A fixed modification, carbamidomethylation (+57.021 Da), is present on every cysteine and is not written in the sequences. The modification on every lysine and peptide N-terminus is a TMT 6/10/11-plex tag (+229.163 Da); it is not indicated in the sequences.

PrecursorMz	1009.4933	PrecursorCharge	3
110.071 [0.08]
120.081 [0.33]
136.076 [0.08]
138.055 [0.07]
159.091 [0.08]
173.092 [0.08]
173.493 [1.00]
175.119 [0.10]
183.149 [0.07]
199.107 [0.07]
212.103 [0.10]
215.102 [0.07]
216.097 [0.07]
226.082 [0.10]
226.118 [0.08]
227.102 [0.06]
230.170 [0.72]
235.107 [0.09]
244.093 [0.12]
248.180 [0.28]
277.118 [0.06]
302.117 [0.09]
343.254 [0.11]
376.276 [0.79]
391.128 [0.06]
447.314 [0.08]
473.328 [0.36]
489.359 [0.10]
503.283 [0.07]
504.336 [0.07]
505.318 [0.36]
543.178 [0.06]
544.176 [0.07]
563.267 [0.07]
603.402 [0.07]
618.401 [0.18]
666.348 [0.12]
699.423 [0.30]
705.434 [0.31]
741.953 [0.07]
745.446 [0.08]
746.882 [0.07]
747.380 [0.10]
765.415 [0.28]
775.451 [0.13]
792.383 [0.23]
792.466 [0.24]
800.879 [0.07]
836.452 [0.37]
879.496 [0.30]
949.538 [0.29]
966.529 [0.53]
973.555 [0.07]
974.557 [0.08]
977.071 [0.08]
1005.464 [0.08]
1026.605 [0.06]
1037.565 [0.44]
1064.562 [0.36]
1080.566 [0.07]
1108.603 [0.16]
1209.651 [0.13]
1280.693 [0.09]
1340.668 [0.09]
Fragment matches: y1 +K 376.276, y2 +E 505.318, b1 +L 343.254, b2 +C 503.283, b3 +Y 666.348, b4 +V 765.415, b5 +A 836.452, b6 +L 949.538, b7 +D 1064.562, b9 +FE 1340.668, int(NEM(+15.99)) 391.128, imm. F 120.081, imm. Y 136.076, tag ion 230.170
Match: LCYVALDFENEM(+15.99)SMAAASSSVEK
Match confidence: moderate
Competing matches: LCYVALDFENEMSM(+15.99)AAASSSVEK, very weak
Same sequence; the site is what is uncertain.
Neutral mass: 3025.458 Da

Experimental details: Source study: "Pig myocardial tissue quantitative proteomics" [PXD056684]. The sample comes from Sus scrofa domesticus. Experimental condition: strain: Large White; material: myocardial tissue. The digest was prepared with trypsin. Fragmentation by HCD; spectra measured on Orbitrap Fusion.